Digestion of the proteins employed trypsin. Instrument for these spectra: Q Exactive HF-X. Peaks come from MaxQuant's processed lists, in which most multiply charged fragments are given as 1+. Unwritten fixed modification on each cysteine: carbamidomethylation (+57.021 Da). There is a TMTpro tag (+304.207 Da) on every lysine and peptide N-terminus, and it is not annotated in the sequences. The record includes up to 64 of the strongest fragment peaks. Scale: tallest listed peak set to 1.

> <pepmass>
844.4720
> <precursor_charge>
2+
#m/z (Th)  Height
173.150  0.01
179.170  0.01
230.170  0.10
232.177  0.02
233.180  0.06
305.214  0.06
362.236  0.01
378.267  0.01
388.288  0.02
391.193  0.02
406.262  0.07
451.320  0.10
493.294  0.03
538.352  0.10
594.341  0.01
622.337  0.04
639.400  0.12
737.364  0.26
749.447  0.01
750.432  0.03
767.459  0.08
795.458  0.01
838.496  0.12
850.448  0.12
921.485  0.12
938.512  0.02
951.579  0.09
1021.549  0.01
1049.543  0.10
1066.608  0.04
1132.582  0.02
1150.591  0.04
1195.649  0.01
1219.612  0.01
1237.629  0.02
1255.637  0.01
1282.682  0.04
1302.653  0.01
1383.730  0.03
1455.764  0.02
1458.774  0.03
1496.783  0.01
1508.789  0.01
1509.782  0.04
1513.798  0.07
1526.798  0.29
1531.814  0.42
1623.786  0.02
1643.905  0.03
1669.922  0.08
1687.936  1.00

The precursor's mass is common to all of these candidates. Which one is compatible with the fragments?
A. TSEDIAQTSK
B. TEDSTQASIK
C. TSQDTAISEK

Candidate A. How many b and y ions does each candidate match? 18 for A, 6 for B and 7 for C.

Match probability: 99%
What each peak is: 451.320 y1 | 538.352 y2 | 639.400 y3 | 767.459 y4 | 838.496 y5 | 951.579 y6 | 1066.608 y7 | 1195.649 y8 | 1282.682 y9 | 406.262 b1 | 493.294 b2 | 622.337 b3 | 737.364 b4 | 850.448 b5 | 921.485 b6 | 1049.543 b7 | 1150.591 b8 | 1237.629 b9 | 749.447 y4-H2O | 750.432 y4-NH3 | 1132.582 b8-H2O | 1219.612 b9-H2O | 378.267 a1 | 594.341 a3 | 1021.549 a7 | 1687.936 prec | 305.214 cleaved tag